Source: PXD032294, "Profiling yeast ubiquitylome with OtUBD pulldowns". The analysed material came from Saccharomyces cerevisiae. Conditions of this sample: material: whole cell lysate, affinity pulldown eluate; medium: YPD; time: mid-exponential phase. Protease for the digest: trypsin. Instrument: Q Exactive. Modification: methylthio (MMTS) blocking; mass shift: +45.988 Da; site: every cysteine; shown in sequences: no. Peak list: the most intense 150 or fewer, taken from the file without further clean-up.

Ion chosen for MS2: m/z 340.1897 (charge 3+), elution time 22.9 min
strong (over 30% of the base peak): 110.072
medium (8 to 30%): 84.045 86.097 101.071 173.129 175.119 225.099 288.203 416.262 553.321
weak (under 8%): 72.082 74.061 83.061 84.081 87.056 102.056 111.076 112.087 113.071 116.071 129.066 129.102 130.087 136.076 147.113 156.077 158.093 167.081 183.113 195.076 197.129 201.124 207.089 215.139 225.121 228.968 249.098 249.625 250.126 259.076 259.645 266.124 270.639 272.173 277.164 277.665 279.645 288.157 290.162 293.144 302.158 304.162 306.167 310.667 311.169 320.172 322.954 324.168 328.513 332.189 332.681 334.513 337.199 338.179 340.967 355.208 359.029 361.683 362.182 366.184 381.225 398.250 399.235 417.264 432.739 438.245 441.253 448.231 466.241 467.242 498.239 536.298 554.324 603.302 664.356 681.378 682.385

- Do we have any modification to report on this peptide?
  Nope.

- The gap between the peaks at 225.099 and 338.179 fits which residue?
  For a gap of 113.080, the match is leucine or isoleucine (L/I), with residue mass 113.084.

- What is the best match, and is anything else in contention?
  HSLQHQIR, 0.99

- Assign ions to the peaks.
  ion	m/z
y1	175.119
y2	288.203
y3	416.262
y4	553.321
y4++	277.164
y5	681.378
y7++	441.253
b2	225.099
b3	338.179
b4	466.241
b5	603.302
b6++	366.184
y1-NH3	158.093
y3-H2O	398.250
y3-NH3	399.235
y4-NH3	536.298
y5-NH3	664.356
y5-NH3++	332.681
y7-NH3++	432.739
b2-H2O	207.089
b3-H2O	320.172
b4-H2O	448.231
a4	438.245
parent-NH3+++	334.513
int. SL-CO	173.129
int. SL-H2O	183.113
int. SL	201.124
int. QH	266.124
immonium Q-NH3	84.045
immonium L/I	86.097
immonium Q	101.071
immonium H	110.072
immonium R-NH3	112.087
immonium H isotope	111.076
y4++ isotope	277.665
y3 isotope	417.264
b4 isotope	467.242
y4 isotope	554.324
y5 isotope	682.385

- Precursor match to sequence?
  The theoretical m/z is 340.1895, which gives an error of +0.5 ppm.

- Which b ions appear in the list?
  b2, b3, b4, b5 and b6.

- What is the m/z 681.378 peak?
  The peak at m/z 681.378 is assigned to y5, which represents the last 5 residues (QHQIR), charge 1+.